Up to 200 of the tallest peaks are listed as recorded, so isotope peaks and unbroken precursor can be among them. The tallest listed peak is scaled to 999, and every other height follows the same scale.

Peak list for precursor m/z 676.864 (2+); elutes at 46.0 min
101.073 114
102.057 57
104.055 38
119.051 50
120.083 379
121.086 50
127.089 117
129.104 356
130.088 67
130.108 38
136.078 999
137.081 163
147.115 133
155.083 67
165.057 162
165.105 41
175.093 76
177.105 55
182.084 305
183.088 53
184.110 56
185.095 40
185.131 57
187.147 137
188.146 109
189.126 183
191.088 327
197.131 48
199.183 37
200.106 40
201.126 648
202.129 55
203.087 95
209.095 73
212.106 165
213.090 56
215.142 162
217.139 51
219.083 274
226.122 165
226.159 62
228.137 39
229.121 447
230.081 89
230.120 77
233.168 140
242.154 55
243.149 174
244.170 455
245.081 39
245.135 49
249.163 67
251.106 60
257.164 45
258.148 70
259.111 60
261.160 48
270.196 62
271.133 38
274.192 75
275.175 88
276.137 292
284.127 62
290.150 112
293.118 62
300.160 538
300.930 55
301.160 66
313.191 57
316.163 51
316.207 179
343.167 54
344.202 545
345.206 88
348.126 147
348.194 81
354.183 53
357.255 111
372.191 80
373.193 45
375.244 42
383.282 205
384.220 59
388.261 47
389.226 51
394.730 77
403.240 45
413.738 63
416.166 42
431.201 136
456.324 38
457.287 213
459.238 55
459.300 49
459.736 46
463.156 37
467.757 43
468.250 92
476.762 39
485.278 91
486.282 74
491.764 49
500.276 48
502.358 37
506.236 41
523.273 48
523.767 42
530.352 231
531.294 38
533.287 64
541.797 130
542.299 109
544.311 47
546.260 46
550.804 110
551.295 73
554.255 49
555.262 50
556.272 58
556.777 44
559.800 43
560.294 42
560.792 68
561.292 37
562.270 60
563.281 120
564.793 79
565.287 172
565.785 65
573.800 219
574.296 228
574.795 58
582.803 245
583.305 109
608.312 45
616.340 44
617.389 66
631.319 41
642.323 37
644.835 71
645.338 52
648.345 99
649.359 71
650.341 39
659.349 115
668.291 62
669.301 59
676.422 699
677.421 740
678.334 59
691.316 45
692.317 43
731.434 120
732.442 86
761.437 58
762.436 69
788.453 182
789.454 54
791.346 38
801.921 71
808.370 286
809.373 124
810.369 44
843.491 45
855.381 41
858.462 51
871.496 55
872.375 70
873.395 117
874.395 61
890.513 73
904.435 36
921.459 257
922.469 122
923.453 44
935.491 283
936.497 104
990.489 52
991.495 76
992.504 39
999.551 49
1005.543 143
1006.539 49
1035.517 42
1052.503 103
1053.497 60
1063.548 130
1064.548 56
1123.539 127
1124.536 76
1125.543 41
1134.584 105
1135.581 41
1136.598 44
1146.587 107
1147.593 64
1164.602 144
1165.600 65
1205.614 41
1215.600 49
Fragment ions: y2 +LG (189.126), b2 +RL (270.196), b3 +L (383.282), b4 +F (530.352), b5 +S (617.389), b6 +N (731.434), b7 +G (788.453), b7^2+ (394.730), b8 +M(ox) (935.491), b8^2+ (468.250), b9 +Q (1063.548), b10 +T (1164.602), b10^2+ (582.803), b8-64 (871.496), b8-18^2+ (459.238), b9-64 (999.551), b9-18^2+ (523.273), b9-17^2+ (523.767), b10-18 (1146.587), b10-18^2+ (573.800), b10-17^2+ (574.296), a4 (502.358), a10 (1136.598), imm(Q) (101.073), imm(M) (104.055), imm(F) (120.083), imm(F) isotope (121.086), b8-18^2+ isotope (459.736), b10-17^2+ isotope (574.795), b10^2+ isotope (583.305), b6 isotope (732.442), b7 isotope (789.454), b8 isotope (936.497), b9 isotope (1064.548), b10-18 isotope (1147.593), b10 isotope (1165.600)
Possible peptides:
* RLLFSNGM(ox)QTLG, 0.99
Modifications: oxidation on M8; Cleavages seen: 9 of 11; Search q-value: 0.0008; Order taken from the database: R1-L2, L11-G12

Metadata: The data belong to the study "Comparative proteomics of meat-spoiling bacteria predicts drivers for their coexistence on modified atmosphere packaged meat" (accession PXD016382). The sample: material: bacterial cells; medium: meat simulation medium; time: exponential growth phase. Digestion was done with trypsin. Which instrument and fragmentation? Q Exactive HF-X and HCD.